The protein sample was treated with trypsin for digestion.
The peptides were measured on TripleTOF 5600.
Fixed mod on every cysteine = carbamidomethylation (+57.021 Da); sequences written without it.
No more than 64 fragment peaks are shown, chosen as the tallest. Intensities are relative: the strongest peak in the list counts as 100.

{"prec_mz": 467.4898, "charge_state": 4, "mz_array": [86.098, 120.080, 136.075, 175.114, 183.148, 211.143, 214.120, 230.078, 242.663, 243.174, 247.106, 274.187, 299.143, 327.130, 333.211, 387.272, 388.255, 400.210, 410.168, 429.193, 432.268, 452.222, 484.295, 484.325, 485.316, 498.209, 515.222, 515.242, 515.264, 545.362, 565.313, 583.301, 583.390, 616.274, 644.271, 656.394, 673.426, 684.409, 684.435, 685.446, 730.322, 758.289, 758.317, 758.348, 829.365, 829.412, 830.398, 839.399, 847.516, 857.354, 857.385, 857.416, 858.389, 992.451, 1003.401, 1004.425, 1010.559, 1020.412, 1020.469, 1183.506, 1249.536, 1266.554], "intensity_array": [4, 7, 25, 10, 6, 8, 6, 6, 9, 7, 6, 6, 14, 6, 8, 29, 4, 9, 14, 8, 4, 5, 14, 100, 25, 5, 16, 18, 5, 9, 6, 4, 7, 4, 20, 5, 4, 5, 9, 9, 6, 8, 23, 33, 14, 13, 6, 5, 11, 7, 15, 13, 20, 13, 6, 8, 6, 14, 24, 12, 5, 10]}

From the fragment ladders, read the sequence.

The precursor m/z of 467.4898 at charge 4+ translates to a neutral mass of 1865.930 Da.

Reading the y ions from the C-terminus, with water plus a proton (19.018) as the start:
y2 274.187: +255.169 = possibly R + V
y3 387.272: +113.085 = L/I
y4 484.325: +97.053 = P
y5 583.390: +99.065 = V
y6 684.435: +101.045 = T
y7 847.516: +163.081 = Y
From: last y ion; to: whole peptide (MH+); difference: 1019.42 = an unassigned stretch

Reading from the N-terminal end, the b series starts at a proton (1.007):
b 400.210: +399.203 = an unassigned stretch
b 515.242: +115.032 = D
b 644.271: +129.029 = E
b 758.317: +114.046 = N
b 857.385: +99.068 = V
b 1183.506: +326.121 = perhaps Y + Y

Across the two ladders, b 857.385 to the complement of y 847.516: 163.04 = Y

From these steps alone: [399.203 Da]DENVYYTVPL[255.169 Da]. L = Leu or Ile.

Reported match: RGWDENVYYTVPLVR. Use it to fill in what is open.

RGW weighs 399.202, for the gap of 399.203.
VR weighs 255.170, for the gap of 255.169.
Total: 1865.942 Da calculated, 1865.930 Da from the precursor.

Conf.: secure
Explained peaks: 86.098 -> imm(L/I) | 136.075 -> imm(Y) | 183.148 -> internal PL-CO | 211.143 -> internal PL | 242.663 -> y4^2 | 274.187 -> y2 | 327.130 -> internal YY | 387.272 -> y3 | 400.210 -> b3 | 429.193 -> b7^2 | 484.325 -> y4 | 498.209 -> b4-NH3 | 515.242 -> b4 | 583.390 -> y5 | 644.271 -> b5 | 684.435 -> y6 | 730.322 -> a6 | 758.317 -> b6 | 847.516 -> y7 | 857.385 -> b7 | 992.451 -> a8 | 1010.559 -> y8 | 1020.469 -> b8 | 1183.506 -> b9 | 1266.554 -> b10-H2O